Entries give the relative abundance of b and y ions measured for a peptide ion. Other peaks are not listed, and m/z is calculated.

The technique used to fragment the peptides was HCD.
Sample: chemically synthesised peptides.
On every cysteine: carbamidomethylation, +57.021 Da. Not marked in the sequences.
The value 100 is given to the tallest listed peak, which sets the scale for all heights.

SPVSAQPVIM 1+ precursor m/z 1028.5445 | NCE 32
185.092 18 b2
263.142 23 y2
284.160 54 b3
371.193 23 b4
442.230 33 b5
459.264 100 y4
570.288 72 b6
587.322 7 y5
667.341 7 b7
766.409 11 b8
879.493 6 b9

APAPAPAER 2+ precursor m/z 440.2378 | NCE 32
169.097 65 b2
175.119 8 y1
236.629 7 y4++
240.134 14 b3
320.674 23 y6++
337.187 2 b4
356.193 2 y7++
375.199 2 y3
404.719 3 y8++
472.251 42 y4
543.289 14 y5
640.341 100 y6
711.378 40 y7
808.431 4 y8

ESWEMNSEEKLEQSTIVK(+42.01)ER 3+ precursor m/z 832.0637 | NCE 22
304.162 8 y2
403.161 7 b3
474.267 15 y3
501.783 12 y8++
532.204 14 b4
573.336 83 y4
686.420 46 y5
746.817 13 b12++
787.467 30 y6
810.846 36 b13++
815.936 33 y13++
854.362 10 b14++
859.452 39 y14++
874.499 45 y7
916.473 90 y15++
981.994 100 y16++
1002.558 31 y8
1046.515 56 y17++
1131.600 12 y9
1139.555 24 y18++
1160.536 10 b19++

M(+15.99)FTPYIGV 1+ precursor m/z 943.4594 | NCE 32
175.108 2 y2
288.192 21 y3
295.111 100 b2
396.159 65 b3
451.255 5 y4
493.212 2 b4
548.308 59 y5
649.356 9 y6
656.275 11 b5
769.359 5 b6
826.380 1 b7

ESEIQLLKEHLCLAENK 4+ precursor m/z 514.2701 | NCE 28
147.113 11 y1
217.082 9 b2
261.156 31 y2
367.679 2 y6++
390.198 6 y3
414.548 5 y10+++
424.221 12 y7++
452.243 9 y11+++
461.235 15 y4
489.938 31 y12+++
492.750 3 y8++
532.624 66 y13+++
557.271 8 y9++
570.319 100 y14+++
574.320 15 y5
604.320 5 b10++
613.333 55 y15+++
621.319 34 y10++
642.344 25 y16+++
660.862 5 b11++
677.861 38 y11++
734.403 51 y12++
798.432 18 y13++
847.434 9 y7
984.493 3 y8

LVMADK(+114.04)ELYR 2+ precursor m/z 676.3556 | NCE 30
175.119 11 y1
213.160 53 b2
338.182 14 y2
344.200 9 b3
411.727 2 y5++
415.237 3 b4
451.266 9 y3
469.241 7 y6++
504.759 11 y7++
530.264 1 b5
570.279 52 y8++
580.309 15 y4
619.814 10 y9++
822.447 22 y5
901.445 1 b7
937.474 38 y6
1008.511 73 y7
1014.529 1 b8
1139.551 100 y8
1177.592 1 b9
1238.620 5 y9

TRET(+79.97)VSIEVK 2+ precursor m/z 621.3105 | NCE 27
147.113 55 y1
246.181 88 y2
258.156 7 b2
375.224 15 y3
387.199 9 b3
568.213 18 b4
575.340 26 y5
667.281 17 b5
674.408 40 y6
754.313 8 b6
867.397 18 b7
996.440 100 b8
1095.508 39 b9